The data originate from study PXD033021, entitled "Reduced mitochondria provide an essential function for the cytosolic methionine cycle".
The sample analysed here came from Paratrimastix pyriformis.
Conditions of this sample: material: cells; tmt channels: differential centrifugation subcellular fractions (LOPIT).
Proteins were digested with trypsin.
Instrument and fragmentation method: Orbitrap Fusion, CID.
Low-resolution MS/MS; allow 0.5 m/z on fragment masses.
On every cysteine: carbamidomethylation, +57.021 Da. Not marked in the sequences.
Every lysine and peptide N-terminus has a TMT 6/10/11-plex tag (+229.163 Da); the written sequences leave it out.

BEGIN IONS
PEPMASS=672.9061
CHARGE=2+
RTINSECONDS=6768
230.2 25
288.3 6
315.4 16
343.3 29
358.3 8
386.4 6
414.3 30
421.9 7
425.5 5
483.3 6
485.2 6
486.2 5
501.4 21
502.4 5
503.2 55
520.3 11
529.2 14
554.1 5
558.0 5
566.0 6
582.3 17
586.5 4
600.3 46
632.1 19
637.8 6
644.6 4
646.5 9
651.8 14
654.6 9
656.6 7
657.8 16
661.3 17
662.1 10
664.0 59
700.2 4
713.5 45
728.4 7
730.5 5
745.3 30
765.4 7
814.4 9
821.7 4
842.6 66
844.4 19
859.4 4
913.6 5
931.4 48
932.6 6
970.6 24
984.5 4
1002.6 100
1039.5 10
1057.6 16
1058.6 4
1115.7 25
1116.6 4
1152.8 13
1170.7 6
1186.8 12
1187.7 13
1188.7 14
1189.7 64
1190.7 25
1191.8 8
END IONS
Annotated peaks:
288.3  y2+
315.4  a1+
343.3  b1+
358.3  y3-NH3+
386.4  a2+
414.3  b2+
483.3  b3-H2O+
485.2  y4-H2O+
501.4  b3+
502.4  b3+ isotope
503.2  y4+
582.3  b4-H2O+
600.3  b4+
632.1  y5+
664.0  precursor-H2O++
713.5  b5+
728.4  y6-NH3+
745.3  y6+
842.6  b6+
844.4  y7+
913.6  y8-H2O+
931.4  y8+
932.6  y8+ isotope
970.6  b7+
984.5  y9-H2O+
1002.6  y9+
1039.5  b8-H2O+
1057.6  b8+
1058.6  b8+ isotope
1152.8  b9-H2O+
1170.7  b9+
Likeliest peptide: LASVLEQSLR
Probability correct: 99%
Mods: only the fixed ones
Elemental formula: C56[13C]4H106N15[15N]O18
Theoretical neutral mass: 1343.7976 Da
Error: +0.1 ppm
Explained intensity: 66%
Bonds covered: 9 of 9
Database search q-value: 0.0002
Precursor neutral mass: 1343.798 Da